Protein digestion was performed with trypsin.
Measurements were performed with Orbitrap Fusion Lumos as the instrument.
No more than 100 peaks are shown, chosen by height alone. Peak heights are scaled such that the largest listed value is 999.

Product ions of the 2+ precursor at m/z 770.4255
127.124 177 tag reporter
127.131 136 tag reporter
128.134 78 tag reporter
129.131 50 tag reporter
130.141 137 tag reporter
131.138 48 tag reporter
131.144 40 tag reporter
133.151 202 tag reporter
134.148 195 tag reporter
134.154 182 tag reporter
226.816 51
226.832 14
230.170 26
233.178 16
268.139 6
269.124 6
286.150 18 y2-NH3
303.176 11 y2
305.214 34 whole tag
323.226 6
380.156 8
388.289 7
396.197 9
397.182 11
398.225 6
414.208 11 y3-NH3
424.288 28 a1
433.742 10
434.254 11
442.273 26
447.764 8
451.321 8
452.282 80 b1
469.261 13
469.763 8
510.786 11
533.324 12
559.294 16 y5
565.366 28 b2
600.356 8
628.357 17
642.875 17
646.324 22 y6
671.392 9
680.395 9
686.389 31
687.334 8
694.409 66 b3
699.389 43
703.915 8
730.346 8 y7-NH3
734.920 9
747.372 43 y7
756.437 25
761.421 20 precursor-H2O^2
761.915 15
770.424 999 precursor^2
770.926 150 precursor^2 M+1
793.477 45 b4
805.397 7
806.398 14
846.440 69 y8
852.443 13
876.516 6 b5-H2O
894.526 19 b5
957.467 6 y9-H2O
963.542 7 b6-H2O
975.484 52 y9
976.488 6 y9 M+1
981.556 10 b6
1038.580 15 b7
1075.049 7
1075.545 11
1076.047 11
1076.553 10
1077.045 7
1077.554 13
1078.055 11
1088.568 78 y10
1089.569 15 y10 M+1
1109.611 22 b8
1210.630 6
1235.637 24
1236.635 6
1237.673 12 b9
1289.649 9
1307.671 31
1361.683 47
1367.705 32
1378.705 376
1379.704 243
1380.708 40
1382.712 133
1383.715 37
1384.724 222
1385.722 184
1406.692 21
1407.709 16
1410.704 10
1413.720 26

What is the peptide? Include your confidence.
{"[TMTpro]-FLEVTSGAQQR": "99%"}

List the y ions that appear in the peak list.
y2, y5, y6, y7, y8, y9 and y10.

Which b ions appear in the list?
b1, b2, b3, b4, b5, b6, b7, b8 and b9.

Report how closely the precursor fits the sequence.
Calc. m/z 770.4261, error -0.8 ppm.

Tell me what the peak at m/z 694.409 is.
Peak at m/z 694.409, assigned b3: the first 3 residues (FLE), charge 1+.